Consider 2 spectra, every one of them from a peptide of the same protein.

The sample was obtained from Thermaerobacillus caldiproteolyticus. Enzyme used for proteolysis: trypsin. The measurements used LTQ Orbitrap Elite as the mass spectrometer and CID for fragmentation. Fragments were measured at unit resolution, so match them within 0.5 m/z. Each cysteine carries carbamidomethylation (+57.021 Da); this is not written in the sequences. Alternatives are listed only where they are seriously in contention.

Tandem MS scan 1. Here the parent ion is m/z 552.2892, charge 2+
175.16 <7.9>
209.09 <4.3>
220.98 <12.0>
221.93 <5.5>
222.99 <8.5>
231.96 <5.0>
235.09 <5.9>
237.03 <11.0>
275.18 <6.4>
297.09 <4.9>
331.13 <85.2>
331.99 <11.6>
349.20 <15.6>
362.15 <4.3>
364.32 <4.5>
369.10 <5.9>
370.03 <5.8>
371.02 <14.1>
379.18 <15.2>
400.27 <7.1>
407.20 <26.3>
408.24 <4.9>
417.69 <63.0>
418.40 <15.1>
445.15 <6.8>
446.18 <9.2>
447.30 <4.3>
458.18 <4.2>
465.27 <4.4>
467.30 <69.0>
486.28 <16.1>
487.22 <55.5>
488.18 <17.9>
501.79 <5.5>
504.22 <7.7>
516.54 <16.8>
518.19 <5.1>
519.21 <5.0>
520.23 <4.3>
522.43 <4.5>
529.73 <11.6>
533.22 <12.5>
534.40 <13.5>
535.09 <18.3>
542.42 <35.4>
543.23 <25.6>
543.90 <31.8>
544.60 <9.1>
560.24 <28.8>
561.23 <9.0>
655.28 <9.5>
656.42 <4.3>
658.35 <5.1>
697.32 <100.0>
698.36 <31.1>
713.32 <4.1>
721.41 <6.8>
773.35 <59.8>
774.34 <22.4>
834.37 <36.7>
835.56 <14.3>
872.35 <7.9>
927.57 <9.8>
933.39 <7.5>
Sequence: AVVHHNDVGR - near certain
Labelled peaks:
- 175.16: y1
- 331.13: y3
- 446.18: y4
- 560.24: y5
- 697.32: y6
- 349.20: y6^2+
- 834.37: y7
- 417.69: y7^2+
- 933.39: y8
- 467.30: y8^2+
- 407.20: b4
- 658.35: b6
- 773.35: b7
- 872.35: b8
- 379.18: a4
- 408.24: b4 isotope
- 561.23: y5 isotope
- 698.36: y6 isotope
- 774.34: b7 isotope
- 835.56: y7 isotope

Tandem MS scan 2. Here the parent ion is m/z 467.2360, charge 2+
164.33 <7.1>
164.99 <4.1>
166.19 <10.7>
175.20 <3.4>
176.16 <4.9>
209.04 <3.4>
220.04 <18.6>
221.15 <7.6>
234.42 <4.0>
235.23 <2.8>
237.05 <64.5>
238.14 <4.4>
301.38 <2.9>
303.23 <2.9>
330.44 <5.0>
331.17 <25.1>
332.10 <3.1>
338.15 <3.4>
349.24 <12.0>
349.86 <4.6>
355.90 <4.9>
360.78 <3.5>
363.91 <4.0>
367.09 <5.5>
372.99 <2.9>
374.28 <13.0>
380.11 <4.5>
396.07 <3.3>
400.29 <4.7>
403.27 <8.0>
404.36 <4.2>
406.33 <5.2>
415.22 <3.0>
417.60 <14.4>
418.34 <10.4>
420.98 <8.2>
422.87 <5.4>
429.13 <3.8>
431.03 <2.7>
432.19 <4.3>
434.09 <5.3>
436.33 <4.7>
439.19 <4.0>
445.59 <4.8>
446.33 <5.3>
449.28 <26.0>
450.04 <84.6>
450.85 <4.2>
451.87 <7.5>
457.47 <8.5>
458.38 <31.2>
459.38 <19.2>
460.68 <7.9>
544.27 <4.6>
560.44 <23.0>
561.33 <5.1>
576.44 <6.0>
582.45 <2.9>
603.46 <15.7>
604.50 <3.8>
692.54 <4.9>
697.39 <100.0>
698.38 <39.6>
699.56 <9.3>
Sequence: VHHNDVGR - near certain
Labelled peaks:
- 175.20: y1
- 331.17: y3
- 446.33: y4
- 560.44: y5
- 697.39: y6
- 349.24: y6^2+
- 237.05: b2
- 374.28: b3
- 603.46: b5
- 458.38: precursor-H2O^2+
- 561.33: y5 isotope
- 604.50: b5 isotope
- 698.38: y6 isotope

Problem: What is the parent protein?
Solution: Alkyl hydroperoxide reductase subunit AhpC (HNR31_000931, A0A7W0BX40).

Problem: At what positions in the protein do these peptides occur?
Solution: AVVHHNDVGR (142-151), VHHNDVGR (144-151).

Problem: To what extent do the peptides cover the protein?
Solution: Covered: 10 of 182 residues = 5%.